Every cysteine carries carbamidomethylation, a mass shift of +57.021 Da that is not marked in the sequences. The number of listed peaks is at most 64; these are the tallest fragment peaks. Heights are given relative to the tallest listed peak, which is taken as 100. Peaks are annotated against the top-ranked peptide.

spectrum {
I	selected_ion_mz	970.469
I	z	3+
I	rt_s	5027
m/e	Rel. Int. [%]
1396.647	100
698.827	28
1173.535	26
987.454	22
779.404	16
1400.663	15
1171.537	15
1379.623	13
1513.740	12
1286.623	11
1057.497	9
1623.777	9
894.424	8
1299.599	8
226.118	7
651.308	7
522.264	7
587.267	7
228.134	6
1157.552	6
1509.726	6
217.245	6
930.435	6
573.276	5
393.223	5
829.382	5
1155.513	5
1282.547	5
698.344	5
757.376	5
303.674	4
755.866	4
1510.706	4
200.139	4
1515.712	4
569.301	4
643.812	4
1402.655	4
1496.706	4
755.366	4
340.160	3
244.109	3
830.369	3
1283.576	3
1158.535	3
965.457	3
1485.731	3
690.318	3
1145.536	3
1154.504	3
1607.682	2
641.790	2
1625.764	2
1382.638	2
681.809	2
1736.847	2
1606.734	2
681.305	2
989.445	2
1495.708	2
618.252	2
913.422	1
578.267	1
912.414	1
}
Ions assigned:
393.223  y3 +FAR
522.264  y4 +E
651.308  y5 +E
779.404  y6 +K
894.424  y7 +D
1057.497  y8 +Y
1171.537  y9 +N
1299.599  y10 +Q
1396.647  y11 +P
698.827  y11++
1509.726  y12 +L
755.366  y12++
1623.777  y13 +N
1736.847  y14 +L
569.301  b7
698.344  b8 +E
829.382  b9 +M
930.435  b10 +T
987.454  b11 +G
1173.535  b12 +W
587.267  b12++
1286.623  b13 +L
643.812  b13++
1400.663  b14 +N
1513.740  b15 +L
757.376  b15++
1154.504  y9-NH3
641.790  y10-NH3++
1379.623  y11-NH3
690.318  y11-NH3++
1606.734  y13-NH3
912.414  b10-H2O
1155.513  b12-H2O
578.267  b12-H2O++
1382.638  b14-H2O
1496.706  b15-NH3
1145.536  a12
200.139  int. LN-CO
226.118  int. PQ
228.134  int. LN
244.109  int. GW
340.160  int. PQN
618.252  int. PQNYD
755.866  y12++ isotope
913.422  b10-H2O isotope
Candidate: KGTGPGAEMTGWLNLPQNYDKEEFAR
Estimated confidence: 0.99
Formula: C128H193N35O41S | Calculated monoisotopic mass: 2908.3814 Da | Explained intensity: 87% | Bond coverage: 17 of 25 | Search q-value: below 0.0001 | Protein: Glucose-6-phosphate isomerase (pgi, Q9X670) | Location: 37-62 | Protein's organism: Streptococcus mutans | Measured neutral mass: 2908.385 Da | Residues the ladder does not order: K1-A7, F24-R26

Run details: Species sampled: Streptococcus mutans serotype C. Proteins were digested with trypsin. The spectra were recorded on Q Exactive HF.